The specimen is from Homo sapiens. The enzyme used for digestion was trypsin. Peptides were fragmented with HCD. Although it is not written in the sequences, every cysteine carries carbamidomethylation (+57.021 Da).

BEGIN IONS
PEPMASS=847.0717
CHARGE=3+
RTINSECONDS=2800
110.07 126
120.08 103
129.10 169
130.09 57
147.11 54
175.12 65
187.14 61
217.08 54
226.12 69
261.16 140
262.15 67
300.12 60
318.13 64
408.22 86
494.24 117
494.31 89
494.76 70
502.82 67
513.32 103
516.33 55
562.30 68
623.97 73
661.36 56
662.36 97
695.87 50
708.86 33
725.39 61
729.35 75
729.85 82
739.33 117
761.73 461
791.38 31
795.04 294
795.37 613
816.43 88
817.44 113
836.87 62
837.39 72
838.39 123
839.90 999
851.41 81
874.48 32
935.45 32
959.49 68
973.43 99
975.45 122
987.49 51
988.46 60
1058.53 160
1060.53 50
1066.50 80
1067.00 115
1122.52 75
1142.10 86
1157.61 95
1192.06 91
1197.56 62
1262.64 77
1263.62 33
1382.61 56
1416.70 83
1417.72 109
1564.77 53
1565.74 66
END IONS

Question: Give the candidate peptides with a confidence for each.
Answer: RIFVGQDNGAVMEFHVSEDFNK
Reliability: 0.99

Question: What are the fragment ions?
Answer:
795.37 y21³⁺ M+1
795.04 y21³⁺
129.10 y1-H2O
1058.53 b10
261.16 y2
110.07 immonium H
838.39 y7
975.45 y8
739.33 y6
1067.00 b19²⁺ M+1
120.08 immonium F
1157.61 b11
1192.06 y21²⁺
816.43 b7
408.22 y3
851.41 b15²⁺
1066.50 b19²⁺
1122.52 y9
130.09 y1-NH3
1382.61 y11
516.33 b4
147.11 y1
1564.77 b14
987.49 b9
935.45 b17-H2O²⁺